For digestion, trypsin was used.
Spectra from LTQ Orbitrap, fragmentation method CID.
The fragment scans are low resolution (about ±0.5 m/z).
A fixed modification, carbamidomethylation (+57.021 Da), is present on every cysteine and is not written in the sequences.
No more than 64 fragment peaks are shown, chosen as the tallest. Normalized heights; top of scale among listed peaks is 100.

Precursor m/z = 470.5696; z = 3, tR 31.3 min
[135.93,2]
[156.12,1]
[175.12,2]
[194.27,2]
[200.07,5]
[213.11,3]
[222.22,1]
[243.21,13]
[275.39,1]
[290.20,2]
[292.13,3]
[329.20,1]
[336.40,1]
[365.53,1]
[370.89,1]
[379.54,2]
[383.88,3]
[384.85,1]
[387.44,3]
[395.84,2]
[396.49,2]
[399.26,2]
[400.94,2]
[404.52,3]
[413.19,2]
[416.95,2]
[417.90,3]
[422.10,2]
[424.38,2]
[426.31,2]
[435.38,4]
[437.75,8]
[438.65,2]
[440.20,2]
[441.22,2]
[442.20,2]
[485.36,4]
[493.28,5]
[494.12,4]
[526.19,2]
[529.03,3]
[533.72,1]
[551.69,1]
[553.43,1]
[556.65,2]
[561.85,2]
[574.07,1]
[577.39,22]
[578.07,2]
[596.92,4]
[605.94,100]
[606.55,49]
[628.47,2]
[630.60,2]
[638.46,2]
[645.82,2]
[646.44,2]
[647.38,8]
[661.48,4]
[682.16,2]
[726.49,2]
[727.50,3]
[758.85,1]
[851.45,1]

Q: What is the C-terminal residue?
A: Arginine, i.e. R.

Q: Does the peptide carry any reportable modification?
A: No, there is none to report.

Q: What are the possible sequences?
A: AQGPAGQEADGPRR (99%)

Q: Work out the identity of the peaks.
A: y12++ 605.94, y11++ 577.39, y4++ 243.21, b2 200.07, y9++ 493.28, y4 485.36, y10++ 529.03, y7++ 400.94

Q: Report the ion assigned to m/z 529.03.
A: Ion: y10++. m/z: 529.03. Corresponds to the last 10 residues (AGQEADGPRR), charge 2+.

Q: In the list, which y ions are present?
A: y4, y7, y9, y10, y11 and y12.